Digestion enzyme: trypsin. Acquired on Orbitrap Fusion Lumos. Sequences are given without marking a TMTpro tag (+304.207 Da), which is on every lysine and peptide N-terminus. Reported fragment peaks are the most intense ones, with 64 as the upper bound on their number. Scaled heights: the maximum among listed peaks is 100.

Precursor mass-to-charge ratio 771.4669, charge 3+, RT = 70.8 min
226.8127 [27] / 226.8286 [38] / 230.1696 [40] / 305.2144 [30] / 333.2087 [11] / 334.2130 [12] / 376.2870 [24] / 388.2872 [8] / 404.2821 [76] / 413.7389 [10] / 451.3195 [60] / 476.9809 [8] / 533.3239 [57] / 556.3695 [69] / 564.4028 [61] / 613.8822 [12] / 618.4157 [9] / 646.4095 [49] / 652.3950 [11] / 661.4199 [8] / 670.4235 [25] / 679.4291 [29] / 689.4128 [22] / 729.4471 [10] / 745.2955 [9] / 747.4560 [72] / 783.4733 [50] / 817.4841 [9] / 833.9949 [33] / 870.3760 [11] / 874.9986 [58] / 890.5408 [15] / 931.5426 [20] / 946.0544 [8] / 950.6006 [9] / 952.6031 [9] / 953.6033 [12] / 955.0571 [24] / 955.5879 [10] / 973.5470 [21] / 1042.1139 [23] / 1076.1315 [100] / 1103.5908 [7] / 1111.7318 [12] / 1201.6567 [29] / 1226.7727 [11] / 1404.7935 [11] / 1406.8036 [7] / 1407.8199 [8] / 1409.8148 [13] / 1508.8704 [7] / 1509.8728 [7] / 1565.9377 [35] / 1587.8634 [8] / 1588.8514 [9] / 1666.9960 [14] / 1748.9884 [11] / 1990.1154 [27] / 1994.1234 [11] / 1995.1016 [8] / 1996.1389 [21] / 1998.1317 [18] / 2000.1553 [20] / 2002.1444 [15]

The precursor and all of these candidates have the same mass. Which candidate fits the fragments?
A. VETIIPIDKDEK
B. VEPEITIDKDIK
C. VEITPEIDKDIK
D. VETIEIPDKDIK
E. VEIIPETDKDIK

C
b and y ions that find a matching peak: 9 for A, 18 for B, 23 for C, 19 for D and 19 for E.

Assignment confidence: 99%
Assigned peaks:
mz,ion
451.3195,y1
564.4028,y2
679.4291,y3
1111.7318,y4
556.3695,y4++
613.8822,y5++
670.4235,y6++
1565.9377,y8
783.4733,y8++
1666.9960,y9
833.9949,y9++
890.5408,y10++
955.0571,y11++
404.2821,b1
533.3239,b2
646.4095,b3
747.4560,b4
973.5470,b6
1201.6567,b8
817.4841,b9++
1748.9884,b10
874.9986,b10++
931.5426,b11++
661.4199,y3-H2O
946.0544,y11-H2O++
729.4471,b4-H2O
376.2870,a1
618.4157,a3
305.2144,intact tag